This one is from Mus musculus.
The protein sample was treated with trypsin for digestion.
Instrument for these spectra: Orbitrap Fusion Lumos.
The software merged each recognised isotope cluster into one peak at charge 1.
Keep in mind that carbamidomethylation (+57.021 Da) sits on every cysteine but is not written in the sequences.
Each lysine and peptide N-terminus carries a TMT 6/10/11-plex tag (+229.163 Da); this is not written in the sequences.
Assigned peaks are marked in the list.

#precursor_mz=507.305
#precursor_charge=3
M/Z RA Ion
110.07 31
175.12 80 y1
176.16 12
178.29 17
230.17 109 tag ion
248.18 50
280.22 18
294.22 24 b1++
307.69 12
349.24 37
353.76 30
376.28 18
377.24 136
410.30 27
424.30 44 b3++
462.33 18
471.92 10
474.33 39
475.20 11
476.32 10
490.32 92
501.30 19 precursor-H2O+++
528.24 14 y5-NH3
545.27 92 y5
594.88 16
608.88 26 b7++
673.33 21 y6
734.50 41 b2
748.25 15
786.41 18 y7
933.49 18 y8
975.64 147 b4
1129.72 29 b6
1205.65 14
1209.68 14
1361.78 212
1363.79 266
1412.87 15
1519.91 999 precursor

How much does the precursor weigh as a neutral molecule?
In daltons, 1518.893, from (m/z − 1.00728) × 3.

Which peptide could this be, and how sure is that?
KFLQPGSQ(+0.98)R (confident, 99%)

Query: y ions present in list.
y1, y5, y6, y7 and y8.

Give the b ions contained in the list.
b1, b2, b3, b4, b6 and b7.

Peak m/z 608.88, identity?
m/z 608.88 corresponds to b7++, i.e. the first 7 residues (KFLQPGS), charge 2+.